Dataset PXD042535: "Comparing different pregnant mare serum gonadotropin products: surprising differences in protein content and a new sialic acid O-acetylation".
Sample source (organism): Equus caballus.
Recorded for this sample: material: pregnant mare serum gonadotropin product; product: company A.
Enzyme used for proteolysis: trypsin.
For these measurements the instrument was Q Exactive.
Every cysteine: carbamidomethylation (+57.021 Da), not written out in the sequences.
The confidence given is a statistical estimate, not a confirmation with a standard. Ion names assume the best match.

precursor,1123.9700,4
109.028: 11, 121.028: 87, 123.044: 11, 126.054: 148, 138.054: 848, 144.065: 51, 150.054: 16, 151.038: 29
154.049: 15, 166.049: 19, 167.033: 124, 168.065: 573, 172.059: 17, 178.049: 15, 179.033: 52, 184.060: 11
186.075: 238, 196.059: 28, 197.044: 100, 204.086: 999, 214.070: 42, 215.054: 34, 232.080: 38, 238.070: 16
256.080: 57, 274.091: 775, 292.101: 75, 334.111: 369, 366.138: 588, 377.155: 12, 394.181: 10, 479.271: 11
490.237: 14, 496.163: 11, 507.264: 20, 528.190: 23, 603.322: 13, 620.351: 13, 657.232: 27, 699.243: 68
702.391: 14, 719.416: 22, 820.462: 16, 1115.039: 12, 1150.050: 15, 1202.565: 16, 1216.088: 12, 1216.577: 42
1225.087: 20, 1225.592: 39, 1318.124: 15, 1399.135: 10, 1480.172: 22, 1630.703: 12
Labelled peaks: no ion series assigned
Ranking: no confident match